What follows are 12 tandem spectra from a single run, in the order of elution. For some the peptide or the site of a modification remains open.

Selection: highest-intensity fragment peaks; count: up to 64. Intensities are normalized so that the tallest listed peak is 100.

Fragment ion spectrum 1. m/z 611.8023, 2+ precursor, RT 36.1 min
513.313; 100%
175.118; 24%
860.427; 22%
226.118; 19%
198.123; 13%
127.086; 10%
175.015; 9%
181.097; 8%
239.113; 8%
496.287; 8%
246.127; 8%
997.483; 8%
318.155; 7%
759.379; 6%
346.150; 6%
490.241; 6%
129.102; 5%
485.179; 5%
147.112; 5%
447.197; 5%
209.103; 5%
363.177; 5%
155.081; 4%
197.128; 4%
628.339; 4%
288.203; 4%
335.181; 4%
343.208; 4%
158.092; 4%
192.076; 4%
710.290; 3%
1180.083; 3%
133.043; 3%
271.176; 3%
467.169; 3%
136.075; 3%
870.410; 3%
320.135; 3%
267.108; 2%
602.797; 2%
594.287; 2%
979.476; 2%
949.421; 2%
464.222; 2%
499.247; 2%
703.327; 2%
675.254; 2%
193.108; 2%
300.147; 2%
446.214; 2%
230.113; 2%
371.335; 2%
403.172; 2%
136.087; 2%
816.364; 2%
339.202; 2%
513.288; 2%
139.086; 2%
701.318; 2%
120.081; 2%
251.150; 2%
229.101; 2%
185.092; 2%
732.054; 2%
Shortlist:
1) [Delta:H(2)C(2)]-QAHTMDPQLR - 90%
Modifications: an acetaldehyde adduct on the N-terminus
Annotation: a1 127.086; b1 155.081; y1-17 158.092; y1 175.118; a2 198.123; int. AH 209.103; b2 226.118; int. HT 239.113; y2-17 271.176; y2 288.203; a3 335.181; int. PQL 339.202; b3-17 346.150; b3 363.177; b4-18 446.214; b4-17 447.197; b4 464.222; int. HTMD 485.179; y8-18^2 490.241; y4-17 496.287; y8^2 499.247; y4 513.313; parent-18^2 602.797; y5 628.339; b6 710.290; y6 759.379; y7 860.427; y8-18 979.476; y8 997.483

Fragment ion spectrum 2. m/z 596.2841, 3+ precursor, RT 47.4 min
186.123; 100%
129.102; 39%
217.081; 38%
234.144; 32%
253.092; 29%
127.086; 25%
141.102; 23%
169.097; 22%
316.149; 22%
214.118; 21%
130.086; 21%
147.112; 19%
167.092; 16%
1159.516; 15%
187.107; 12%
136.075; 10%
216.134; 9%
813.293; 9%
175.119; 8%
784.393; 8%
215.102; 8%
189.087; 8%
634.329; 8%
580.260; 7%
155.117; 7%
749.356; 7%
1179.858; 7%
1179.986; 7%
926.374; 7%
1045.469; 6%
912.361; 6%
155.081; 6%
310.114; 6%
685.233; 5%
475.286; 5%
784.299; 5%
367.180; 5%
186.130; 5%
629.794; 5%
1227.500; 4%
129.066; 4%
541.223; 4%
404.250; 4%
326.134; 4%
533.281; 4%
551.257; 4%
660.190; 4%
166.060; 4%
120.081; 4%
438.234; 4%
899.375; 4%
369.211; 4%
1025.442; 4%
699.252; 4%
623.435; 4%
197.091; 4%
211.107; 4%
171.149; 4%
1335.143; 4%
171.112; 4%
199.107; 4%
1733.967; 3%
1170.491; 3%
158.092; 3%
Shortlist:
1) NVTDVVNTC[Carbamidomethyl]H[Carbamidomethyl]DAGISK - 70%
2) NVTDVVNTC[Carbamidomethyl]HD[Carbamidomethyl]AGISK - 5%
Annotation for the first candidate: y1-18 129.102; y1-17 130.086; y1 147.112; a2 186.123; b2-17 197.091; b2 214.118; y2-18 216.134; y2 234.144; int. VTD 316.149; y4 404.250; y5 475.286; y10^2 580.260; y11^2 629.794; y7 784.393; y9 1045.469; y10 1159.516

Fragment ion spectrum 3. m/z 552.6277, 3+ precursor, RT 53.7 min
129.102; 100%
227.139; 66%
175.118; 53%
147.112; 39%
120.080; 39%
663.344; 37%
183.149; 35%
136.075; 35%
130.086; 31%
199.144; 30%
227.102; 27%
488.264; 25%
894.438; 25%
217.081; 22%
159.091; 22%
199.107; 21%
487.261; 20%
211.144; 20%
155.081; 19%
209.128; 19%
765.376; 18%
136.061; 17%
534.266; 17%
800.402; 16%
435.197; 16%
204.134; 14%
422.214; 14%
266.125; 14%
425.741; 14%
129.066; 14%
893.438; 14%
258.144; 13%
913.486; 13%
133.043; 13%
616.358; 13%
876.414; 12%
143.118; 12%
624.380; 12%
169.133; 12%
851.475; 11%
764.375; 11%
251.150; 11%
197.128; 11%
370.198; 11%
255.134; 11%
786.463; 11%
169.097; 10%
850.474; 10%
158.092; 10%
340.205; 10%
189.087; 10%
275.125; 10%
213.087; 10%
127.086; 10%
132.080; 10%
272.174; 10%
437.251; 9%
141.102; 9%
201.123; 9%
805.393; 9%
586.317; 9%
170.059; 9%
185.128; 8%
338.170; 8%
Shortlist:
1) [Delta:H(2)C(2)]-LSEIHHLHPEYVR - 85%
Modifications: an acetaldehyde adduct on the N-terminus
Annotation: Imm-Y 136.075; y1-17 158.092; y1 175.118; a2 199.144; b2-18 209.128; b2 227.139; b3-18 338.170; y3 437.251; b8-18^2 488.264; y5 663.344; y6 800.402; y7 913.486

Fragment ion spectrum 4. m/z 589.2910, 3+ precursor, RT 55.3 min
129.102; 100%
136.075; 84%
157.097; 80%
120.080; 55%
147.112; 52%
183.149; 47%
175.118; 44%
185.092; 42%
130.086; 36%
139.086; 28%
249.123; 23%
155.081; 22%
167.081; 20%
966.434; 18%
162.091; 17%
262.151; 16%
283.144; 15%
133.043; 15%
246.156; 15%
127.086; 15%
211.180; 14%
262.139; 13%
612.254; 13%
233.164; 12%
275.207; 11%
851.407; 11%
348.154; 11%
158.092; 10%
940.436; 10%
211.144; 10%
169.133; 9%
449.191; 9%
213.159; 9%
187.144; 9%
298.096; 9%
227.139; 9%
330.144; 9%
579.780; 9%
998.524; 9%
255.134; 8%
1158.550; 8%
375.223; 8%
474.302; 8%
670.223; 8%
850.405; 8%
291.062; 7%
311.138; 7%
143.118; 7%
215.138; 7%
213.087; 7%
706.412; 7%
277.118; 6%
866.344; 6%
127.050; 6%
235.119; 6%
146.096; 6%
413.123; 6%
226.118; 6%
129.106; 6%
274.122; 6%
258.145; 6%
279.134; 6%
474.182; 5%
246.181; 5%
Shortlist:
1) [Delta:H(2)C(2)]-ASYFIC[Carbamidomethyl]HDQETIKK - 35%
Annotation: Imm-F 120.080; y1-18 129.102; y1-17 130.086; Imm-C(cam) 133.043; Imm-Y 136.075; y1 147.112; a2 157.097; b2-18 167.081; b2 185.092; y2 275.207; b3-18 330.144; b3 348.154; int. C[Carbamidomethyl]HD 413.123; int. DQET 474.182; y9^2 579.780; y8 998.524; y9 1158.550

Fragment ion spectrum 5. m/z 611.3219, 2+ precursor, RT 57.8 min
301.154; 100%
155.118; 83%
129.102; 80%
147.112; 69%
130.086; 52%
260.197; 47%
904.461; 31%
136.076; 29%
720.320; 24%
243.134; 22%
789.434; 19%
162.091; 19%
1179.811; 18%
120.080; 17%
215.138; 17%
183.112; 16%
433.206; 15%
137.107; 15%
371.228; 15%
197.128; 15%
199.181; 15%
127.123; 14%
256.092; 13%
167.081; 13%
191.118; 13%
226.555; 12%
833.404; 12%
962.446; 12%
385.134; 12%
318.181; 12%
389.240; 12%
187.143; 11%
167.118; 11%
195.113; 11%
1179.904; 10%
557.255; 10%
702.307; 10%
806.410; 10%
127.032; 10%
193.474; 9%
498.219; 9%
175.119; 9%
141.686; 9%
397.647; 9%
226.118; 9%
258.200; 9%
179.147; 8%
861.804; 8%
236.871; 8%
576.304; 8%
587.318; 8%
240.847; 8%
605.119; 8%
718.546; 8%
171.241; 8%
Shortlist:
1) [Delta:H(2)C(2)]-YKDGTELELK - 90%
Modifications: an acetaldehyde adduct on the N-terminus
Annotation: y1-18 129.102; y1-17 130.086; Imm-Y 136.076; y1 147.112; a1 162.091; int. EL-28 215.138; int. EL 243.134; y2 260.197; b2-17 301.154; b2 318.181; y3-18 371.228; y3 389.240; b3 433.206; b6-18 702.307; b6 720.320; y7 789.434; b7 833.404; y8 904.461; b8 962.446

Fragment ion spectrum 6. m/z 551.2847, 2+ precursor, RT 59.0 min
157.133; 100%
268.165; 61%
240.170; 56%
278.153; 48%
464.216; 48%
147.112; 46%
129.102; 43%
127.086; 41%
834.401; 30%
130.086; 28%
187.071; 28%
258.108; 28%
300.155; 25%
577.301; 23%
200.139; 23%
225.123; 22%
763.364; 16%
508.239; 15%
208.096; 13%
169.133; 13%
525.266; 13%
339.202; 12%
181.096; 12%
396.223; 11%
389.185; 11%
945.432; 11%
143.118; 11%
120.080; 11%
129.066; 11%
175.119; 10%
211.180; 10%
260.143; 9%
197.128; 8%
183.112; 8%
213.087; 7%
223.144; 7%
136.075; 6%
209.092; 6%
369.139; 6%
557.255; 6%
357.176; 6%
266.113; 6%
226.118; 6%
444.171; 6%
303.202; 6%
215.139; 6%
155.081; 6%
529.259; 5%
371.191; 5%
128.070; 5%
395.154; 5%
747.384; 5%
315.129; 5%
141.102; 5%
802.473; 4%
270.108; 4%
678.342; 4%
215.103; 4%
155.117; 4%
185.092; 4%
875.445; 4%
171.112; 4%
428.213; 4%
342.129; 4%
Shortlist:
1) [Delta:H(2)C(2)]-IQAGEIGEMK - 90%
Modifications: an acetaldehyde adduct on the N-terminus
Annotation: int. AG 129.066; y1-18 129.102; y1-17 130.086; int. IG-28 143.118; y1 147.112; int. IG 171.112; int. GE 187.071; a2 240.170; int. AGE 258.108; y2-18 260.143; b2 268.165; y2 278.153; int. GEI 300.155; b3 339.202; int. GEIG 357.176; int. AGEI 371.191; y3-18 389.185; b4 396.223; y4 464.216; b5-17 508.239; b5 525.266; y5 577.301; b7-17 678.342; y7 763.364; y8 834.401; y9-17 945.432

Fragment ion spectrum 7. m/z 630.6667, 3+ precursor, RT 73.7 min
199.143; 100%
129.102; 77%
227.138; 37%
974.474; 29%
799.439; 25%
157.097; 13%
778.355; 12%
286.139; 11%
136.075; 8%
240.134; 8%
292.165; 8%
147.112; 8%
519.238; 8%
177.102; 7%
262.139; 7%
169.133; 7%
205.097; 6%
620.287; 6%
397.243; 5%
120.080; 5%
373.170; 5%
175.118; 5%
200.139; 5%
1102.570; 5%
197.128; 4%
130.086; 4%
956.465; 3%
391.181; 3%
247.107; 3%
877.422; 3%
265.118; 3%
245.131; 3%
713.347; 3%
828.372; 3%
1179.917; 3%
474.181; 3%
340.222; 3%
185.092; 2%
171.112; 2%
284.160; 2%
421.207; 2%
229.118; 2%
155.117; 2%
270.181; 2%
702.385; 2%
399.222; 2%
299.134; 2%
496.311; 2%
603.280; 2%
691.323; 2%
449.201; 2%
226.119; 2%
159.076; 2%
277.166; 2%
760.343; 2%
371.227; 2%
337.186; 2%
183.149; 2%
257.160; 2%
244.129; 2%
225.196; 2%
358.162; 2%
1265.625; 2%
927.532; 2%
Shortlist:
1) [Delta:H(2)C(2)]-SLIGVEYKPVSATGAEDK - 85%
Modifications: an acetaldehyde adduct on the N-terminus
Annotation: y1-18 129.102; y1-17 130.086; Imm-Y 136.075; y1 147.112; int. GV 157.097; int. SA 159.076; int. PV-28 169.133; int. IG 171.112; int. PV 197.128; a2 199.143; b2 227.138; int. VE 229.118; y2-18 244.129; y2 262.139; int. IGV 270.181; int. PVS 284.160; int. GVE 286.139; int. YK 292.165; b3 340.222; y3-18 373.170; y3 391.181; b4 397.243; int. IGVE 399.222; int. EYK 421.207; int. GVEY 449.201; b5 496.311; y5 519.238; y6 620.287; y7 691.323; y8-18 760.343; y8 778.355; y9 877.422; y10-18 956.465; y10 974.474; y11 1102.570; y12 1265.625

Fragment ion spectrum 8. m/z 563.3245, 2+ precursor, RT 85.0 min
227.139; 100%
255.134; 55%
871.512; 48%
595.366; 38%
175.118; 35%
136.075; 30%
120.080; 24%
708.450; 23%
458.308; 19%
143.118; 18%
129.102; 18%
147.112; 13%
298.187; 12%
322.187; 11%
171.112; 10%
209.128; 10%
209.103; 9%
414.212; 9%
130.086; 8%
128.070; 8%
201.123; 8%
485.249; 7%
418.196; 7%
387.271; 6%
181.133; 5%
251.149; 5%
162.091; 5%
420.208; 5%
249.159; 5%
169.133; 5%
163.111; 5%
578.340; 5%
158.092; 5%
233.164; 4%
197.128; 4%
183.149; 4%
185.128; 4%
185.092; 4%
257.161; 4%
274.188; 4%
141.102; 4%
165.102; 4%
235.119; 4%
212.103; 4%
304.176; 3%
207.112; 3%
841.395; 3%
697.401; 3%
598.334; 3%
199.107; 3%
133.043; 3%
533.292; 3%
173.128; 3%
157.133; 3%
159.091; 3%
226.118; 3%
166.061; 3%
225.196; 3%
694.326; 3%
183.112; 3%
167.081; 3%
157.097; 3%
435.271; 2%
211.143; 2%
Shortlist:
1) [Delta:H(2)C(2)]-EVYLHAIVR - 85%
Modifications: an acetaldehyde adduct on the N-terminus
Annotation: a1 128.070; Imm-Y 136.075; int. AI-28 157.133; y1-17 158.092; y1 175.118; int. AI 185.128; int. HA 209.103; a2 227.139; int. LH 251.149; b2 255.134; y2-17 257.161; y2 274.188; y5^2 298.187; int. LHA 322.187; y3 387.271; int. YLH 414.212; b3 418.196; int. LHAI 435.271; y4 458.308; int. YLHA 485.249; y5-17 578.340; y5 595.366; y6 708.450; y7 871.512

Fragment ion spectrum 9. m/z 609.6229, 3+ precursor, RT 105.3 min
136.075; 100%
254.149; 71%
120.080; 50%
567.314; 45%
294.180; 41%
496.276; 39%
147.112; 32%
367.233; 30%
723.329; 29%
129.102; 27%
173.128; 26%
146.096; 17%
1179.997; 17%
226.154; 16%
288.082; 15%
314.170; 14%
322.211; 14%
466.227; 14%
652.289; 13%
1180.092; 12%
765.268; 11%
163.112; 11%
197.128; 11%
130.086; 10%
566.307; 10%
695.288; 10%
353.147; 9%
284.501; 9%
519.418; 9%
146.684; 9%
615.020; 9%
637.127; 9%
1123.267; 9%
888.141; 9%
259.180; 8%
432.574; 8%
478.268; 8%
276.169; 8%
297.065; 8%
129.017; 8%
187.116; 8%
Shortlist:
1) [Delta:H(2)C(2)]-LNLEAINYM[Oxidation]AADGDFK - 90%
Modifications: an acetaldehyde adduct on the N-terminus and oxidation on M9
Annotation: Imm-F 120.080; y1-18 129.102; y1-17 130.086; Imm-Y 136.075; y1 147.112; a2 226.154; b2 254.149; y2-18 276.169; int. DGD 288.082; y2 294.180; int. LEA 314.170; b3 367.233; y4 466.227; b4-18 478.268; b4 496.276; b5 567.314; y6 652.289; y7 723.329

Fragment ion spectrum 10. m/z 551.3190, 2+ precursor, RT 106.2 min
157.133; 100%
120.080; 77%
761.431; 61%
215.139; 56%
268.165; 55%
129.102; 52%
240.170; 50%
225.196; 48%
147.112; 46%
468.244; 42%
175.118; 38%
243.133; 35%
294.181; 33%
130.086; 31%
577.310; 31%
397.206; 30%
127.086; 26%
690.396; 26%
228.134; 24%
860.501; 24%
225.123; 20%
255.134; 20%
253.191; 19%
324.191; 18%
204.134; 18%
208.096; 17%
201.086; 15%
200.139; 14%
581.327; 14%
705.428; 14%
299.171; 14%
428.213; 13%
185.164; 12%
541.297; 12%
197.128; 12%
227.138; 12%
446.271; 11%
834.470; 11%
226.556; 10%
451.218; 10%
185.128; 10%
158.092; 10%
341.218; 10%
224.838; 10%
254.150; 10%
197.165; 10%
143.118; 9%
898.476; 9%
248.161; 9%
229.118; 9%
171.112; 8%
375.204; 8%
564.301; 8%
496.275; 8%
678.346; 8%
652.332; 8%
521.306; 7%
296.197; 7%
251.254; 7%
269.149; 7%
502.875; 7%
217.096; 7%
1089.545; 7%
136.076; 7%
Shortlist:
1) [Delta:H(2)C(2)]-LQEALNLFK - 90%
Modifications: an acetaldehyde adduct on the N-terminus
Annotation: Imm-F 120.080; y1-18 129.102; y1-17 130.086; y1 147.112; a2 240.170; b2 268.165; y2 294.181; int. ALN 299.171; int. LNL 341.218; int. NLF 375.204; b3 397.206; int. EALN 428.213; b4-17 451.218; b4 468.244; y4 521.306; b5-17 564.301; b5 581.327; b6-17 678.346; y6 705.428; y7 834.470

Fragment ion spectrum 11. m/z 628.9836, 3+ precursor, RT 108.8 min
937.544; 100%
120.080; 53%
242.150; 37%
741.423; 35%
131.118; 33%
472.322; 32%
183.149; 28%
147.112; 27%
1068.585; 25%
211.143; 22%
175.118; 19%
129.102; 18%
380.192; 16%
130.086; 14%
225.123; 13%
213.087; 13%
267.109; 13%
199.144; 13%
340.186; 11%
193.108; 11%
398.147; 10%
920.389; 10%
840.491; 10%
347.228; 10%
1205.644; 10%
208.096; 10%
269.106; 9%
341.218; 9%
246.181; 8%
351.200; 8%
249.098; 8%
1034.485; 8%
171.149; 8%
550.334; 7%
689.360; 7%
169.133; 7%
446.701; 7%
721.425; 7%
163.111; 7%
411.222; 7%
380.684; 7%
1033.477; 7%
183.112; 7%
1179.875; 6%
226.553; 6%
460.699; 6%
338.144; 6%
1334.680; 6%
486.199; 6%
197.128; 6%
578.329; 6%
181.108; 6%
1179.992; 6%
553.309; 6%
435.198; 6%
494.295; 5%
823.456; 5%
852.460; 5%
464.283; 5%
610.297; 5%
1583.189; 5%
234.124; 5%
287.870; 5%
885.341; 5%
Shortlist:
1) [Delta:H(2)C(2)]-LAEAHPDC[Carbamidomethyl]LMLNFTVK - 90%
Modifications: an acetaldehyde adduct on the N-terminus and carbamidomethylation on C8
Annotation: Imm-F 120.080; y1-18 129.102; y1-17 130.086; y1 147.112; a2 183.149; b2 211.143; y2 246.181; int. EAH 338.144; b3 340.186; y3 347.228; b7^2 380.684; b4 411.222; int. EAHP 435.198; b8^2 460.699; int. PDC[Carbamidomethyl]L 486.199; y4 494.295; y6 721.425; y7 852.460; b8 920.389; b9 1033.477; b9 M+1 1034.485

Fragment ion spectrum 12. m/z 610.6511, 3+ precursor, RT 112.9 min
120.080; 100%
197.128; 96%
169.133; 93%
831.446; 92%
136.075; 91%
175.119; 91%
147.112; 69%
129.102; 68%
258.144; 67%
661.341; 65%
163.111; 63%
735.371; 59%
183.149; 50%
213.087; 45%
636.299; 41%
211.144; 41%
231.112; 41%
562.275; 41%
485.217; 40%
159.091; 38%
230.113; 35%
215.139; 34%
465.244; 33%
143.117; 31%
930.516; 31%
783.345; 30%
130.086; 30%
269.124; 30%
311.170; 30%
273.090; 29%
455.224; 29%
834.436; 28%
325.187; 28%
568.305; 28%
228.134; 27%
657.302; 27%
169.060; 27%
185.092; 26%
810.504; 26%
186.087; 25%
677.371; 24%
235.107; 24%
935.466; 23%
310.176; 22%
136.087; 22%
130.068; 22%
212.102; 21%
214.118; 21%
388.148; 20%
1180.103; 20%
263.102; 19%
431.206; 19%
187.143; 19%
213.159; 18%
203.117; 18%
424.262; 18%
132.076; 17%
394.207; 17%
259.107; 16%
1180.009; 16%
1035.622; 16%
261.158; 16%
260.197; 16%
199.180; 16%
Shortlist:
1) [Delta:H(2)C(2)]-AINC[Carbamidomethyl]ATSGVVGLVNC[Carbamidomethyl]LR - 90%
Modifications: an acetaldehyde adduct on the N-terminus, carbamidomethylation on C4 and carbamidomethylation on C15
Annotation: y1 175.119; a2 183.149; b2 211.144; b3 325.187; y3-17 431.206; b4 485.217; y4 562.275; b6 657.302; y5 661.341; b8-18 783.345; y7 831.446; y8 930.516

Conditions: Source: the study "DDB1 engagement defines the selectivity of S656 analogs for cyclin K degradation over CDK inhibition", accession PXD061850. Sample organism: Homo sapiens. Experimental condition: strain: OCI-AML5; material: cells. The proteins underwent trypsin digestion. Fragmentation by HCD; spectra measured on Q Exactive HF.